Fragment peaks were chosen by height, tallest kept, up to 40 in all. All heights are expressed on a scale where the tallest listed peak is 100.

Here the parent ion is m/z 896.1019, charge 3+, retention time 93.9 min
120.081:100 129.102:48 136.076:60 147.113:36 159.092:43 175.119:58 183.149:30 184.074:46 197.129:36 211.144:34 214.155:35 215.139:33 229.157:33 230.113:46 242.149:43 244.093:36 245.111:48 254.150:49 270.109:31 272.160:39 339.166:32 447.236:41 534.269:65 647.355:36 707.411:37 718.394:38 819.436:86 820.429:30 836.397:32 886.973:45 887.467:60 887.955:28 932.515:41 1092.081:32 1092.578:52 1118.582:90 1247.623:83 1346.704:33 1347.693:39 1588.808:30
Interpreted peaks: nothing assigned
Assignment: none found

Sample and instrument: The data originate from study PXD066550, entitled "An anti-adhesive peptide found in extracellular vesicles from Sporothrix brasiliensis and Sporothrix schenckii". The sample was prepared from Sporothrix sp. The proteins were cleaved with trypsin. MS/MS on Orbitrap Exploris 480, fragmentation by HCD.